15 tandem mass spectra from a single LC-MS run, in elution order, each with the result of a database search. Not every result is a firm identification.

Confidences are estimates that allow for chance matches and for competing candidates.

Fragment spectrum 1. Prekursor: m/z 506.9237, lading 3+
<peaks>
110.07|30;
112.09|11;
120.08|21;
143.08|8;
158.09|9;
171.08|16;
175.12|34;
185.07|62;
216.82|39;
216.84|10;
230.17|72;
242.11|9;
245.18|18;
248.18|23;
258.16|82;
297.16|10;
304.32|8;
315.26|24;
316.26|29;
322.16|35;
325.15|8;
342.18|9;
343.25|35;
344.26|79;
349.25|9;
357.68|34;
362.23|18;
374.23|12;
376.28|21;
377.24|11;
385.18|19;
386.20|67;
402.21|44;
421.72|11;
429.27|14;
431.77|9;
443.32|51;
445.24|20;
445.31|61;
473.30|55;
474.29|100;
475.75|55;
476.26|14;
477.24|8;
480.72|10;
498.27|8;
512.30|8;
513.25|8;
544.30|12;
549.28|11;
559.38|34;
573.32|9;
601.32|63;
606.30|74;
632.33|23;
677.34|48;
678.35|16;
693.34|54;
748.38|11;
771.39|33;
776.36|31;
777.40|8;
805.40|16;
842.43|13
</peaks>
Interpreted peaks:
ion	m/z
y1	175.12
y4	402.21
y5	549.28
y6	606.30
y7	677.34
y8	748.38
y9	805.40
b2	374.23
b4	544.30
b5	601.32
b7	771.39
b8	842.43
y1-17	158.09
y4-17	385.18
a5	573.32
internal-P(+15.99)GA	242.11
imm(R-17)	112.09
imm(F)	120.08
whole tag	230.17
Putative IDs:
1) (+229.16)-GSP(+15.99)GGP(+15.99)GAAGFP(+15.99)GGR 75%

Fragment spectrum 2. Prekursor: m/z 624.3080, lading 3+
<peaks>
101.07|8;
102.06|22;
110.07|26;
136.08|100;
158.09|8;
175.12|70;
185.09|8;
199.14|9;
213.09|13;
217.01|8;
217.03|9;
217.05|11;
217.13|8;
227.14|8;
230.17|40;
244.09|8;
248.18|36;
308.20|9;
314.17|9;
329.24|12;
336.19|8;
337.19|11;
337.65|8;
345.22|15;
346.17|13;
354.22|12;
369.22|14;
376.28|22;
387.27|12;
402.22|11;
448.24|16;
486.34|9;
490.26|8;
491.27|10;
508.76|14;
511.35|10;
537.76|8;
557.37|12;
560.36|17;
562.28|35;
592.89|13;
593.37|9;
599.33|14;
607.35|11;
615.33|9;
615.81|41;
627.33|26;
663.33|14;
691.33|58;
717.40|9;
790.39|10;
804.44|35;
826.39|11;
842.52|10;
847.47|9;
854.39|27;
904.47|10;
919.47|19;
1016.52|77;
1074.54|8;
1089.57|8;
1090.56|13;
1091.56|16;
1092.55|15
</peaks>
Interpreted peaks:
ion	m/z
y1	175.12
y3	387.27
y4	486.34
y5	557.37
y6	717.40
y7	804.44
y8	919.47
y9	1016.52
y9^2	508.76
b2	448.24
b3	562.28
b4	691.33
b5	854.39
y1-17	158.09
b4-64	627.33
b5-64	790.39
a4	663.33
a5	826.39
internal-PD-28	185.09
internal-PD	213.09
internal-NE	244.09
imm(E)	102.06
imm(Y)	136.08
whole tag	230.17
Putative IDs:
1) (+229.16)-AM(+15.99)NEYPDSC(+57.02)AVLVR picked at isotope +1 99%
Mods: a TMT 6/10/11-plex tag on the N-terminus, oxidation on M2 and carbamidomethylation on C9
Chemical formula: C76[13C]4H129N20[15N]O26S2
Theoretical neutral mass: 1868.8964 Da
Organism: Rattus norvegicus
Residues the ladder does not order: A1-M2, L12-V13

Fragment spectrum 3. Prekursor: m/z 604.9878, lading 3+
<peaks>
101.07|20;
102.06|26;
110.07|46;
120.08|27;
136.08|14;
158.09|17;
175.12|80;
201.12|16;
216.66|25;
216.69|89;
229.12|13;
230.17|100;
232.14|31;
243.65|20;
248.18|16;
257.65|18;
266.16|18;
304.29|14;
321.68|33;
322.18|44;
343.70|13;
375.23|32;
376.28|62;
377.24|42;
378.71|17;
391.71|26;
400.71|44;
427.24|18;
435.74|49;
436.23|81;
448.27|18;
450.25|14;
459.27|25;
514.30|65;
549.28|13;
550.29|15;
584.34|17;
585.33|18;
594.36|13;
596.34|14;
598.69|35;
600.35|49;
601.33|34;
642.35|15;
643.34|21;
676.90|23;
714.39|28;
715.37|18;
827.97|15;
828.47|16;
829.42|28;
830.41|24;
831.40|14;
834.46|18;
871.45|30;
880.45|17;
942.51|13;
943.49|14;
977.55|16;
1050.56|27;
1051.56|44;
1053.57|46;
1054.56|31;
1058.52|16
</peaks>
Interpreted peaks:
ion	m/z
y1	175.12
y3	375.23
y5	600.35
y6	714.39
y7	829.42
y8	942.51
b1	377.24
b2	514.30
b2^2	257.65
b3	643.34
b3^2	322.18
b5	871.45
b5^2	436.23
b7^2	550.29
y1-17	158.09
imm(Q)	101.07
imm(H)	110.07
imm(F)	120.08
whole tag	230.17
Putative IDs:
1) (+229.16)-FHQ(+0.98)LDIDNPQSIR 90%
2) (+229.16)-FHQLDIDN(+0.98)PQSIR 5%
Mods: a TMT 6/10/11-plex tag on the N-terminus and deamidation on Q3
Chemical formula: C77[13C]4H126N21[15N]O25
Theoretical neutral mass: 1811.9369 Da
Error: +2.6 ppm
Residues the ladder does not order: L4-D5, P9-Q10, S11-I12

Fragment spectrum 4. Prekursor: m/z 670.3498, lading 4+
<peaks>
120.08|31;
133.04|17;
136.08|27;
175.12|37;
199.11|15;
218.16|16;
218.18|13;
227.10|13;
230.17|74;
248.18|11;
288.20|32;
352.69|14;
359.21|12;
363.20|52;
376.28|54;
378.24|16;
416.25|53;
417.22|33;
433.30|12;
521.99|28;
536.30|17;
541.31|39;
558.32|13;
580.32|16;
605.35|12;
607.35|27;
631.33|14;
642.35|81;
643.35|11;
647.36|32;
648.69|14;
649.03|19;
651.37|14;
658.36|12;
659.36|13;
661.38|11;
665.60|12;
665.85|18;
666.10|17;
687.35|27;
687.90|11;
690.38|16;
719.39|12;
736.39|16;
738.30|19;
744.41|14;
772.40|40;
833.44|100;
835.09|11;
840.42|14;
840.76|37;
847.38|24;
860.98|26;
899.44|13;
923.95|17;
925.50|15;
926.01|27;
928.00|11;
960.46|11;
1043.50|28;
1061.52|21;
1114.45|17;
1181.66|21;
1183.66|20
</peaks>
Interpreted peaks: none made
Putative IDs: unidentified

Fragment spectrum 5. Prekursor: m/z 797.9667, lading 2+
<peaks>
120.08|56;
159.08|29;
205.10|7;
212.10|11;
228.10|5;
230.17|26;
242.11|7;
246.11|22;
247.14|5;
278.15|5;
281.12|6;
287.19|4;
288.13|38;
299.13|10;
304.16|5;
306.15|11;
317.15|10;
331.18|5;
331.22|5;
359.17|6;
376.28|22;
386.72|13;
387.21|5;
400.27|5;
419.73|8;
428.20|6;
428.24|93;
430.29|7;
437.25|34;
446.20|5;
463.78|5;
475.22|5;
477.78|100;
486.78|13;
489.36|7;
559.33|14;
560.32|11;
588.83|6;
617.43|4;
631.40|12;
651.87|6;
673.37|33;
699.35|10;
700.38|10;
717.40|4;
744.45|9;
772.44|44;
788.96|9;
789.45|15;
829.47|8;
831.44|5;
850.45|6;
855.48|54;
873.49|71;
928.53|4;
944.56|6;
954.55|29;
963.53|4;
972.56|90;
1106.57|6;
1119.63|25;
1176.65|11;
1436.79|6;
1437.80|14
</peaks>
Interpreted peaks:
ion	m/z
y1	376.28
y2	489.36
y3	617.43
b1	331.22
b2	430.29
b4	673.37
b6	831.44
b8	1106.57
precursor-18^2	788.96
precursor-17^2	789.45
imm(F)	120.08
whole tag	230.17
Putative IDs:
1) (+229.16)-TVNETGFQLK(+229.16) 85%
Mods: a TMT 6/10/11-plex tag on the N-terminus and a TMT 6/10/11-plex tag on K10
Chemical formula: C66[13C]8H121N15[15N]2O21
Theoretical neutral mass: 1593.9132 Da
Error: +3.5 ppm
Residues the ladder does not order: N3-E4, T5-G6

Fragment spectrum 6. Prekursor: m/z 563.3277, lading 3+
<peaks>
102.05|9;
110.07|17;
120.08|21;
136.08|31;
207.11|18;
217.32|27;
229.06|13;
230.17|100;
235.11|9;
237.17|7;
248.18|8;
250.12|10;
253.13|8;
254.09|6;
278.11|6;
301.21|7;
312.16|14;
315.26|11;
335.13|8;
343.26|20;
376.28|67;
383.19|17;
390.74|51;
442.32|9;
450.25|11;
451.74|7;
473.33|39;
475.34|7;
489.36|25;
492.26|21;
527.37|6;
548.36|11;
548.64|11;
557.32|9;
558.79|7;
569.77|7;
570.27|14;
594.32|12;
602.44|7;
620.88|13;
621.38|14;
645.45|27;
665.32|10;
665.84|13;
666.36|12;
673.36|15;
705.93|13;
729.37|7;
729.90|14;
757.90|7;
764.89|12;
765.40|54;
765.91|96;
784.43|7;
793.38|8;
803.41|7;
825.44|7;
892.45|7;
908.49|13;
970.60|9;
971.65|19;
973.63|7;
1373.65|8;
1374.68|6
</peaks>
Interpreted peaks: none made
Putative IDs: no peptide assigned

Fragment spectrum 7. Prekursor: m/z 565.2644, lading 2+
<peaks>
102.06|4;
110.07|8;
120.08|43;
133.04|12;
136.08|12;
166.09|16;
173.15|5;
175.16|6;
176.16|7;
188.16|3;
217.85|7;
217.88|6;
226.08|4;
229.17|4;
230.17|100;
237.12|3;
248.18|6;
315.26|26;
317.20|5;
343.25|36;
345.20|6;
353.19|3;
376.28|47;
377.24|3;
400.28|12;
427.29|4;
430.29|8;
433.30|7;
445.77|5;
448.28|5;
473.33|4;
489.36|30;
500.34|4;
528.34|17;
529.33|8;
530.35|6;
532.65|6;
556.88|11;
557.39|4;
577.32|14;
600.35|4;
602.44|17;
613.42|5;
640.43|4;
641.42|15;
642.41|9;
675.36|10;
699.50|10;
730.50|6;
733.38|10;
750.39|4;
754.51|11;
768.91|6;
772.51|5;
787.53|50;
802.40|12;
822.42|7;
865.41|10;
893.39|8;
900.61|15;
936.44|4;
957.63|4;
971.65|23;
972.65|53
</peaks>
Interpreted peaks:
ion	m/z
y1	166.09
y2	237.12
b1	377.24
b2	448.28
b3	577.32
b5	733.38
b6	893.39
a6	865.41
imm(E)	102.06
imm(F)	120.08
imm(C(cam))	133.04
whole tag	230.17
Putative IDs:
1) (+229.16)-FAES(-18.01)SC(+57.02)AF 25%
2) (+229.16)-FAESS(-18.01)C(+57.02)AF 15%

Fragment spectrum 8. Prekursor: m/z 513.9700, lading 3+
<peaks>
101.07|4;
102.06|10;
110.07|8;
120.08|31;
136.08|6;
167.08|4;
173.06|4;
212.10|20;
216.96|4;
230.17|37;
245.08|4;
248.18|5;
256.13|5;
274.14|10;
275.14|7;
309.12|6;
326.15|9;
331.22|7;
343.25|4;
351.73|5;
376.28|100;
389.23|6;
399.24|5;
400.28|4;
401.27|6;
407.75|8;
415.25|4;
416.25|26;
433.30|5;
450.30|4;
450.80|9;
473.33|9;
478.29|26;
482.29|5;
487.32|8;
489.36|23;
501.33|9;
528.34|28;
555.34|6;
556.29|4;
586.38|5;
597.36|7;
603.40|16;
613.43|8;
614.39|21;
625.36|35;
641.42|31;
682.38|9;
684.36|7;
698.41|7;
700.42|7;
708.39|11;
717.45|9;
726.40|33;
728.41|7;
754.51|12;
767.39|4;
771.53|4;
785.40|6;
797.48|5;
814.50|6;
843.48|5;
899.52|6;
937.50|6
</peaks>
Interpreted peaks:
ion	m/z
y1	376.28
y2	489.36
y3	603.40
y4	717.45
y5	814.50
y5^2	407.75
b1	331.22
b2	478.29
b3	625.36
b4	726.40
b6	937.50
y3-17	586.38
y4-17	700.42
y5-17	797.48
y5-17^2	399.24
b4-18	708.39
a3	597.36
a4	698.41
internal-PN	212.10
internal-PNN	326.15
imm(F)	120.08
whole tag	230.17
Putative IDs:
1) (+229.16)-TFFTPNNIK(+229.16) 99%
Mods: a TMT 6/10/11-plex tag on the N-terminus and a TMT 6/10/11-plex tag on K9
Chemical formula: C67[13C]8H116N14[15N]2O18
Theoretical neutral mass: 1538.8863 Da
Error: +1.2 ppm
Organism: Rattus norvegicus
Residues the ladder does not order: none

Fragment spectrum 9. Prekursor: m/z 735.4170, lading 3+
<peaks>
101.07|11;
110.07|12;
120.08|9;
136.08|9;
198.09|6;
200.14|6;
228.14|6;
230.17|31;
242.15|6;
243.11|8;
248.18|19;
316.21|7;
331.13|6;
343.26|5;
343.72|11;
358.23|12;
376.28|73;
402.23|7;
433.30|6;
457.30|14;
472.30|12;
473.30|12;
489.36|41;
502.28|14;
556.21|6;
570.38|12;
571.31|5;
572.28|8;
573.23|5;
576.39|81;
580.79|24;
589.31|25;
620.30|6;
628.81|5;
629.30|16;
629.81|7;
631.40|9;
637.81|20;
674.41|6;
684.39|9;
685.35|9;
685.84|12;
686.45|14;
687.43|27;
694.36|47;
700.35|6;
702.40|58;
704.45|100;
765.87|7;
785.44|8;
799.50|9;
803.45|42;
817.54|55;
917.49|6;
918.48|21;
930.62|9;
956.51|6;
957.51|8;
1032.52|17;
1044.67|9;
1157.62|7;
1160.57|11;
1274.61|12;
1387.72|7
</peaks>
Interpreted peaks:
ion	m/z
y1	376.28
y2	489.36
y3	576.39
y4	704.45
y5	817.54
y6	930.62
y7	1044.67
b3	502.28
b4	589.31
b5	702.40
b6	803.45
b7	918.48
b8	1032.52
b9	1160.57
b10	1274.61
y4-17	687.43
y4-18^2	343.72
y6-17^2	457.30
b4-18	571.31
b5-18	684.39
b6-18	785.44
a5	674.41
internal-NL-28	200.14
internal-NL	228.14
internal-IQ	242.15
internal-NQ	243.11
internal-TN(+0.98)N	331.13
imm(Q)	101.07
whole tag	230.17
Putative IDs:
1) (+229.16)-SNASLTN(+0.98)NQNLIQSLK(+229.16) 75%
2) (+229.16)-SNASLTNN(+0.98)QNLIQSLK(+229.16) 25%
Organism: Rattus norvegicus

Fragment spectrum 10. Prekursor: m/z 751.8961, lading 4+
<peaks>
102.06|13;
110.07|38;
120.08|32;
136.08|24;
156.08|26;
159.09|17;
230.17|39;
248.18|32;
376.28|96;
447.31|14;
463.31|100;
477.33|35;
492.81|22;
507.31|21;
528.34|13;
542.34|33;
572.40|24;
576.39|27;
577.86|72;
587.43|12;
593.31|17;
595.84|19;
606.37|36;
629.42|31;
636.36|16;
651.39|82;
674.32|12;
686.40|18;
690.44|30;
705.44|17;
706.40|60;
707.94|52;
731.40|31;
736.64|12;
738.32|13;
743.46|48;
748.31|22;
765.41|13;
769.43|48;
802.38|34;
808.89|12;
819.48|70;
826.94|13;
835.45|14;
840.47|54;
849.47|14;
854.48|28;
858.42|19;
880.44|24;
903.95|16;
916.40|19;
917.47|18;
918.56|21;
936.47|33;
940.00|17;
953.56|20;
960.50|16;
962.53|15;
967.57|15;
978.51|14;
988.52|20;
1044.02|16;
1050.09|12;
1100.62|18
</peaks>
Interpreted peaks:
ion	m/z
y1	376.28
y2	463.31
y3	576.39
y4	705.44
y11^2	808.89
y12^2	858.42
y14^2	936.47
y16^2	1044.02
b3	593.31
b4	706.40
b5	819.48
b6	918.56
imm(E)	102.06
imm(Y)	136.08
whole tag	230.17
Putative IDs:
1) (+229.16)-YAELLVSQGVVNQPEYEEEISK(+229.16) and a sodium ion in place of a proton (+21.982 Da), position not fixed by the fragments 90%

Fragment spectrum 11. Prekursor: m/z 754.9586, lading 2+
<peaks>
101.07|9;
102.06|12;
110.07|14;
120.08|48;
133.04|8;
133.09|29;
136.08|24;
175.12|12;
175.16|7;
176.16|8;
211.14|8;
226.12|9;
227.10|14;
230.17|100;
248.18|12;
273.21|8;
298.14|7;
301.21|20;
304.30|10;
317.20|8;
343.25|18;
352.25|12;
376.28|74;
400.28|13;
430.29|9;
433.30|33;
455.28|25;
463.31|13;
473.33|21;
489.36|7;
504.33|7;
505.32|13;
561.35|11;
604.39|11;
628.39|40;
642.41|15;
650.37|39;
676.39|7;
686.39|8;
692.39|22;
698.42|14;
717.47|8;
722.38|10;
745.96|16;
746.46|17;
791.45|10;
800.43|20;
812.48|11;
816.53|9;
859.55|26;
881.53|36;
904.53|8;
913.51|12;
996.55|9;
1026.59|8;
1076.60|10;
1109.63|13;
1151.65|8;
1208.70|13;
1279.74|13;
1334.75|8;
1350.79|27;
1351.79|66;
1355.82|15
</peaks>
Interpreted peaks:
ion	m/z
y1	376.28
y2	433.30
y6	859.55
y7	996.55
y8	1109.63
y9	1208.70
b1	301.21
b2	400.28
b4	650.37
b8	1076.60
a1	273.21
precursor-18^2	745.96
precursor-17^2	746.46
imm(E)	102.06
whole tag	230.17
Putative IDs:
1) (+229.16)-AVLDALLEGK(+229.16) with a sodium ion in place of a proton (+21.982 Da) (unlocalised) 90%

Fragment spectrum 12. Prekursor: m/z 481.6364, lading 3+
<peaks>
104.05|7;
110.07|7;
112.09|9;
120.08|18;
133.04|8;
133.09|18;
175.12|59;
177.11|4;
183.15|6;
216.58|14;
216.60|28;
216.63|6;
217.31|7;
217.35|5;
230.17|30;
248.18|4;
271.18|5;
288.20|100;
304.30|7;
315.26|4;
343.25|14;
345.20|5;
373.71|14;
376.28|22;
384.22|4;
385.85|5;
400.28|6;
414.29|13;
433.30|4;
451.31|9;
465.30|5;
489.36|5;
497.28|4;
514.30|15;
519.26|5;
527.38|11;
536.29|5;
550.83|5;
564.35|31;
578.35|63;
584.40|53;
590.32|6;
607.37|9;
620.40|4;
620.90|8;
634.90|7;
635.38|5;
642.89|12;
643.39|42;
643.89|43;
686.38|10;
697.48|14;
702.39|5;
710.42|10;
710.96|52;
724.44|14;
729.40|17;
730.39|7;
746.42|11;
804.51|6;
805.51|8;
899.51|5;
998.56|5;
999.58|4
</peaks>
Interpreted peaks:
ion	m/z
y1	175.12
y2	288.20
y4	536.29
y6	746.42
y6^2	373.71
y10^2	550.83
b1	343.25
b2	414.29
b3	527.38
b4	584.40
b5	697.48
y2-17	271.18
y4-17	519.26
y6-17	729.40
a1	315.26
imm(R-17)	112.09
whole tag	230.17
Putative IDs:
1) (+229.16)-LALGIPLPELR with a sodium ion in place of a proton (+21.982 Da); the site is not settled 90%
Organism: Rattus norvegicus

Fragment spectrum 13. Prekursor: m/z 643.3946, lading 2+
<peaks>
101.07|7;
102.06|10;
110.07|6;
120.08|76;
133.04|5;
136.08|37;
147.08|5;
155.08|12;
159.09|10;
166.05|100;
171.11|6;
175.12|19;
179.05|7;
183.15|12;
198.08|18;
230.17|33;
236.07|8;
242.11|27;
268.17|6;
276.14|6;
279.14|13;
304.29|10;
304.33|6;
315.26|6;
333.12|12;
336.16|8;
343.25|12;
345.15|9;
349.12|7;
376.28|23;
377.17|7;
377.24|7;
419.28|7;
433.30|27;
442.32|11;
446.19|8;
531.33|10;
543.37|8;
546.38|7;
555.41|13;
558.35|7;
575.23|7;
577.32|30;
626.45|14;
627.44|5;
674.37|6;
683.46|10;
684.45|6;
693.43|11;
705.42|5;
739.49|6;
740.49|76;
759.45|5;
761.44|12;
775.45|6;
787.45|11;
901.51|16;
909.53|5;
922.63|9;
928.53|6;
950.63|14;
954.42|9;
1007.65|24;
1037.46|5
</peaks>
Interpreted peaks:
ion	m/z
y1	166.05
y2	279.14
y3	336.16
b1	343.25
b2	442.32
b3	555.41
b5	683.46
b6	740.49
b8	950.63
b9	1007.65
y1-64	102.06
a1	315.26
a8	922.63
internal-GPL	268.17
whole tag	230.17
Putative IDs:
1) (+229.16)-LVLAGGPLGIM(+15.99) 99%
Mods: a TMT 6/10/11-plex tag on the N-terminus and oxidation on M11
Chemical formula: C56[13C]4H105N12[15N]O15S
Theoretical neutral mass: 1284.7678 Da
Error: +5.3 ppm
Organism: Rattus norvegicus
Residues the ladder does not order: A4-G5, P7-L8

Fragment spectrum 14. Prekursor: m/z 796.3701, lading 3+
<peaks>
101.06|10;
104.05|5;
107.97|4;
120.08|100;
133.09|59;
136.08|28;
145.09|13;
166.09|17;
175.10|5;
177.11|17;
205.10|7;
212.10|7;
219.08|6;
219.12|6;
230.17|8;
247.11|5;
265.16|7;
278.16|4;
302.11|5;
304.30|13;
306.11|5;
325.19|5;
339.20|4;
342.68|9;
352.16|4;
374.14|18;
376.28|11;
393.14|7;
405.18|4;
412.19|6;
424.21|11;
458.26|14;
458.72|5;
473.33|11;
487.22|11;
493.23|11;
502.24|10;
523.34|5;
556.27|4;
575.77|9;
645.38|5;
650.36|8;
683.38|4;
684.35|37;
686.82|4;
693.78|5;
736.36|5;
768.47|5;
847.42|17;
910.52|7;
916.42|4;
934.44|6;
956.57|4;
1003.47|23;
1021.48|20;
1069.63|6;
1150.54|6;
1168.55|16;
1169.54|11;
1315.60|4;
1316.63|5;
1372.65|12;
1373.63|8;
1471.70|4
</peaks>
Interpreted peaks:
ion	m/z
y1	166.09
y2	265.16
y3	412.19
b2	458.26
b4	684.35
b5	847.42
b6	934.44
b7	1021.48
b8	1168.55
b10	1372.65
b11	1471.70
b7-18	1003.47
b8-18	1150.54
internal-FG	205.10
internal-NP	212.10
internal-AM(+15.99)	219.08
internal-M(+15.99)V-28	219.12
internal-M(+15.99)V	247.11
internal-SAM(+15.99)	306.11
internal-FFG	352.16
internal-SSAM(+15.99)	393.14
internal-SAM(+15.99)V	405.18
imm(M)	104.05
imm(F)	120.08
imm(Y)	136.08
whole tag	230.17
Putative IDs:
1) (+229.16)-NNPEYSSFFGVMGASSAM(+15.99)VF 75%
2) (+229.16)-NNPEYSSFFGVM(+15.99)GASSAMVF 25%
Organism: Rattus norvegicus

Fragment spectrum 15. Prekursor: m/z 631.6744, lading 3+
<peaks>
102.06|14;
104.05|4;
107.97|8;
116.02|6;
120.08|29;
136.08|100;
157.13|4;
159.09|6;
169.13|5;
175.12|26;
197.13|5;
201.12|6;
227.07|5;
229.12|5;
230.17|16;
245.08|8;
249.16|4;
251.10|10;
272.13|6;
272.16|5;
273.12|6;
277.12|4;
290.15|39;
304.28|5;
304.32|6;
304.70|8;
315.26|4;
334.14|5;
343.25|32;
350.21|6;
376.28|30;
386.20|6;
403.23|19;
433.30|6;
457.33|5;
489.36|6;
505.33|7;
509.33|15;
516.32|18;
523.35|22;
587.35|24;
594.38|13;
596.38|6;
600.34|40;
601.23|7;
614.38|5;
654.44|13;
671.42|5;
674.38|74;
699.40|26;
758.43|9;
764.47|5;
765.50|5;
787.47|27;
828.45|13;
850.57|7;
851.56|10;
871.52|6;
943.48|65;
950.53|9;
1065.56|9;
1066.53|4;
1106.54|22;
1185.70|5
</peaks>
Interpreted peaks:
ion	m/z
y1	175.12
y2	290.15
y3	403.23
y4	516.32
y5	587.35
y6	674.38
y7	787.47
y8	950.53
y9	1065.56
b1	343.25
b3	600.34
b4	699.40
b5	828.45
b6	943.48
b7	1106.54
y2-18	272.13
y2-17	273.12
y3-17	386.20
a1	315.26
internal-LS	201.12
internal-ED-18	227.07
internal-VE	229.12
internal-ED	245.08
internal-PC(+57.02)VED	601.23
imm(E)	102.06
imm(Y)	136.08
whole tag	230.17
Putative IDs:
1) (+229.16)-LPC(+57.02)VEDYLSAILN(+0.98)R 99%
Mods: a TMT 6/10/11-plex tag on the N-terminus, carbamidomethylation on C3 and deamidation on N13
Chemical formula: C81[13C]4H138N19[15N]O26S
Theoretical neutral mass: 1891.9916 Da
Error: +5.1 ppm
Organism: Rattus norvegicus
Residues the ladder does not order: P2-C3

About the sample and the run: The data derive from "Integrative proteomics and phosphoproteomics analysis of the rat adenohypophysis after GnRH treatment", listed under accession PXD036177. organism=Rattus norvegicus. The study asks how gonadotropin-releasing hormone (GnRH) stimulation changes protein abundance and protein phosphorylation in the rat adenohypophysis, in relation to FSH synthesis and secretion. Male rats received a GnRH analog (gonadorelin) or served as negative controls, three pooled replicates per group. Samples were TMT-labelled, combined, fractionated by high-pH HPLC and analysed for the proteome and an IMAC-enriched phosphoproteome. Sample details: material: adenohypophysis; multiplexed conditions: negative control and GnRH (gonadorelin) treated. The proteins were cleaved with trypsin. Acquisition details: instrument Q Exactive HF, fragmentation HCD.